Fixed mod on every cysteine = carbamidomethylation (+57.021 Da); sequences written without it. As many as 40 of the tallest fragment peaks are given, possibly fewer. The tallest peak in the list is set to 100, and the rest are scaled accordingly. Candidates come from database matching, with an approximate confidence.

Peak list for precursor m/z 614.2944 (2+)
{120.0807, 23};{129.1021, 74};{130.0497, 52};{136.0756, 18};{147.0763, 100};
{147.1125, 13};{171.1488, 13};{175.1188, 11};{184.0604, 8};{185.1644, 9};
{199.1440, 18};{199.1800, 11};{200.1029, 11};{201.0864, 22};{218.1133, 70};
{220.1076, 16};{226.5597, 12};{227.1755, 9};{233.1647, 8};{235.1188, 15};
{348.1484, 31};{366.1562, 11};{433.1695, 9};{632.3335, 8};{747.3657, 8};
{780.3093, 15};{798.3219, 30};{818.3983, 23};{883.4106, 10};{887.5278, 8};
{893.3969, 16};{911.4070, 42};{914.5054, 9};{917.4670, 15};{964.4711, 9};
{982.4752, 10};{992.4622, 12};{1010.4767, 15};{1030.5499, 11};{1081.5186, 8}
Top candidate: HPMPYGDLVAQ
Posterior probability: 99%
Also possible: none found
Elemental formula: C55H82N14O16S | Calculated monoisotopic mass: 1226.5754 Da | Error: -0.9 ppm | Share of listed intensity explained: 62% | Bonds covered: 6 of 10 | Organism: Fervidobacterium pennivorans | Residues whose order the peaks leave open: H1-P2, P4-D7
Fragment matches: 147.0763 = y1, 218.1133 = y2, 235.1188 = b2, 366.1562 = b3, 798.3219 = b7, 911.4070 = b8, 1010.4767 = b9, 1081.5186 = b10, 130.0497 = y1-NH3, 200.1029 = y2-H2O, 201.0864 = y2-NH3, 747.3657 = y7-H2O, 348.1484 = b3-H2O, 780.3093 = b7-H2O, 893.3969 = b8-H2O, 992.4622 = b9-H2O, 883.4106 = a8, 982.4752 = a9, 433.1695 = int PYGD, 136.0756 = Y immonium

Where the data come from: Sample from Fervidobacterium pennivorans DSM 9078. Conditions of this sample: strain: DSM 9078; genome: CP003260. Protease for the digest: trypsin. Data acquired on Orbitrap Exploris 480.